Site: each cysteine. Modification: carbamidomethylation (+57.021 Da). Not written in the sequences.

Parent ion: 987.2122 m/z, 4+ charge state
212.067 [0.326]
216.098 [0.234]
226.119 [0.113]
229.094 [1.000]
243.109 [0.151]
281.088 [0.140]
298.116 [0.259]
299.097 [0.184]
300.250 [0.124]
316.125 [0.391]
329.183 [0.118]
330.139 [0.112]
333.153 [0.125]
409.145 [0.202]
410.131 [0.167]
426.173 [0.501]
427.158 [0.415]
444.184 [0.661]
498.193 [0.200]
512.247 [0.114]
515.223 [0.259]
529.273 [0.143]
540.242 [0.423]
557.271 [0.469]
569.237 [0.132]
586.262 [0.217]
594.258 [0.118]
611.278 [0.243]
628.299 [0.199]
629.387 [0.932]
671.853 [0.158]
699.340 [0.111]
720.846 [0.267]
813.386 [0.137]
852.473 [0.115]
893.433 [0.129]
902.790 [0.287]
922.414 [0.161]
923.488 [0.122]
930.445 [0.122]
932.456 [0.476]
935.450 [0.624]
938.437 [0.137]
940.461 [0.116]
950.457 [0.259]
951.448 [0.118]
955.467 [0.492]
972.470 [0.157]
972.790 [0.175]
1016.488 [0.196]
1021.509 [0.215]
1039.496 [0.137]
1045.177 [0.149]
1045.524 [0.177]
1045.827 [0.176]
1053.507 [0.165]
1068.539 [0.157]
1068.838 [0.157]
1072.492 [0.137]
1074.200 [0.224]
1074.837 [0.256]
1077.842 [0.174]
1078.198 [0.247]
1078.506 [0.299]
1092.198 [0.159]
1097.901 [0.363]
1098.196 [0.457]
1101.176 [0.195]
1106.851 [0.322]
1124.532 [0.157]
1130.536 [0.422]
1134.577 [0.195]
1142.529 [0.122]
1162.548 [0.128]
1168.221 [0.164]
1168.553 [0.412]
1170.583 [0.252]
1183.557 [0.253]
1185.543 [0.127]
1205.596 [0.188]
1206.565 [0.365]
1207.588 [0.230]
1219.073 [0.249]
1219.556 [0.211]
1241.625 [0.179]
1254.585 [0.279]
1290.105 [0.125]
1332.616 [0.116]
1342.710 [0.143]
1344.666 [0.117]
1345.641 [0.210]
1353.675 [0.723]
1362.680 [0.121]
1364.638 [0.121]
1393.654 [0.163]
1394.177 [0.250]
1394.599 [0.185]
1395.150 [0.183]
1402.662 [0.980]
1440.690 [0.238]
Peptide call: NNSQIASGQNQPQAAAGSHQLSMGQPHNAAGPS(+79.97)PHTLR(+6.02) (confidence 98%)
Modifications: phosphorylation on S33 and a heavy SILAC label on R38; Molecular formula: C152[13C]6H252N57O58PS; Monoisotopic mass: 3944.8181 Da; Mass error: +0.4 ppm; Taxon: Homo sapiens; Observed mass: 3944.820 Da; Order not fixed by the main ion series: G8-Q11, P12-Q13, G17-L21, S22-M23, G24-Q25, P26-H27, N28-A29, P32-S33, P34-R38
Fragment matches: [(629.387, "y5"), (893.433, "y7"), (950.457, "y8"), (1021.509, "y9"), (1206.565, "y11"), (1440.690, "y13"), (720.846, "y13++"), (813.386, "y15++"), (922.414, "y17++"), (1183.557, "y22++"), (1219.073, "y23++"), (1254.585, "y24++"), (1290.105, "y25++"), (1402.662, "y27++"), (935.450, "y27+++"), (1077.842, "y31+++"), (1106.851, "y32+++"), (1130.536, "y33+++"), (1168.221, "y34+++"), (229.094, "b2"), (316.125, "b3"), (444.184, "b4"), (557.271, "b5"), (628.299, "b6"), (1142.529, "b11"), (852.473, "y8-H3PO4"), (932.456, "y8-H2O"), (1342.710, "y13-H3PO4"), (671.853, "y13-H3PO4++"), (1134.577, "y22-H3PO4++"), (1205.596, "y24-H3PO4++"), (1345.641, "y26-NH3++"), (1353.675, "y27-H3PO4++"), (1393.654, "y27-H2O++"), (212.067, "b2-NH3"), (298.116, "b3-H2O"), (299.097, "b3-NH3"), (426.173, "b4-H2O"), (427.158, "b4-NH3"), (540.242, "b5-NH3"), (611.278, "b6-NH3"), (529.273, "a5"), (216.098, "int. SQ"), (226.119, "int. QP"), (243.109, "int. QN"), (329.183, "int. SQI"), (330.139, "int. NSQ"), (1168.553, "y34+++ 13C")]

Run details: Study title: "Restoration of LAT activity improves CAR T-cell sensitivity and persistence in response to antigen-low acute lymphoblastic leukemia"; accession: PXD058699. Material from Homo sapiens was analysed. The sample was digested using trypsin. Setup: Q Exactive HF-X, HCD.